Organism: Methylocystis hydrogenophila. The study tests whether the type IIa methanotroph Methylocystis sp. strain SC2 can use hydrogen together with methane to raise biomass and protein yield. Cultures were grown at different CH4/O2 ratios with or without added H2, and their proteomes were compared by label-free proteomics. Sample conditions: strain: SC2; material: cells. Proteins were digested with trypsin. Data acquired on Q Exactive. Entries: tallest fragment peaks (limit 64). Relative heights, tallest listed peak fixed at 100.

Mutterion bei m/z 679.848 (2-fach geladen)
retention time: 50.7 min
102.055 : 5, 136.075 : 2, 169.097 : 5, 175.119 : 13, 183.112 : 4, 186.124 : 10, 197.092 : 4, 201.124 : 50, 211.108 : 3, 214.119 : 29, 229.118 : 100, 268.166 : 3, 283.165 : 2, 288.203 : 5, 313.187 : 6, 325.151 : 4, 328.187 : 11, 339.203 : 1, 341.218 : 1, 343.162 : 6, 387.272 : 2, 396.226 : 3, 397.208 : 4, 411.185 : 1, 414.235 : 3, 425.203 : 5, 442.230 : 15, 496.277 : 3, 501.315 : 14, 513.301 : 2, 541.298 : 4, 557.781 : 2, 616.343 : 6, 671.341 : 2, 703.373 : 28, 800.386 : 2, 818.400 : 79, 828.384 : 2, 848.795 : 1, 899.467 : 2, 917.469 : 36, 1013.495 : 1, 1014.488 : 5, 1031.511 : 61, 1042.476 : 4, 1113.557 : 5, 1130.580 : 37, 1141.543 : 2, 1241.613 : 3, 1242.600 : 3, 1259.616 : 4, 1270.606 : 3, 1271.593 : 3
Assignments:
102.055 → immonium E
175.119 → y1
186.124 → internal VN-CO
201.124 → a2
211.108 → b2-H2O
214.119 → internal VN
229.118 → b2
288.203 → y2
313.187 → internal VNV
325.151 → internal EVN-H2O
328.187 → b3
343.162 → internal EVN
387.272 → y3
414.235 → a4
425.203 → b4-NH3
442.230 → b4
501.315 → y4
513.301 → a5
541.298 → b5
616.343 → y5
671.341 → precursor-NH3(2+)
703.373 → y6
800.386 → y7-H2O
818.400 → y7
899.467 → y8-H2O
917.469 → y8
1013.495 → y9-H2O
1014.488 → y9-NH3
1031.511 → y9
1113.557 → y10-NH3
1130.580 → y10
1241.613 → y11-H2O
1242.600 → y11-NH3
1259.616 → y11
Peptide candidates:
* VEVNVDSDNVIR - near certain, 99%
PTMs: none
Molecular formula: C56H95N17O22
Calculated monoisotopic mass: 1357.6838 Da
Matched intensity: 92%
Backbone bonds with an ion: 11 of 11
From protein: Uptake hydrogenase large subunit (EHO51_17480, A0A3G8MAN2)
Measured neutral mass: 1357.681 Da
Residues the ladder does not order: none